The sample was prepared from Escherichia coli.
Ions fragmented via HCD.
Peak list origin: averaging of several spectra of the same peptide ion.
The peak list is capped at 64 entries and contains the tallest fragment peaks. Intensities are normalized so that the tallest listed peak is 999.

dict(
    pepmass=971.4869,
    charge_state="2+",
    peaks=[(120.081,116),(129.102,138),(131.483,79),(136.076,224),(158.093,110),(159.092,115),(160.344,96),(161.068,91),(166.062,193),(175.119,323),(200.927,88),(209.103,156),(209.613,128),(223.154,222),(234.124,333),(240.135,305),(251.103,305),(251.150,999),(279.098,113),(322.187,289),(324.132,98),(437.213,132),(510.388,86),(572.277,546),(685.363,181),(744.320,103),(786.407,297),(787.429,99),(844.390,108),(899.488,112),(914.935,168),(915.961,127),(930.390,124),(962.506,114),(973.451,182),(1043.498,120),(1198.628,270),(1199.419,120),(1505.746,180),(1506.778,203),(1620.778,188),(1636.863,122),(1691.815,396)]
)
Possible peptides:
1. LHADGSYGELLTLPNADR - almost certain, 99%
Mods: none
Molecular formula: C84H132N24O29
Calculated mass: 1940.9592 Da
Intensity explained: 65%
Bonds covered: 11 of 17
Protein match: Beta-ketoacyl-[acyl-carrier-protein] synthase III (fabH, P0A6R0)
Assigned peaks: [(136.076, "imm Y"), (158.093, "y1-NH3+"), (175.119, "y1+"), (209.103, "HA internal"), (223.154, "a2+"), (251.103, "SY internal"), (251.150, "b2+"), (322.187, "b3+"), (324.132, "HAD internal"), (437.213, "b4+"), (572.277, "y5+"), (685.363, "y6+"), (744.320, "b7+"), (786.407, "y7+"), (899.488, "y8+"), (914.935, "y17++"), (930.390, "b9+"), (1043.498, "b10+"), (1198.628, "y11+"), (1505.746, "y14+"), (1620.778, "y15+"), (1691.815, "y16+")]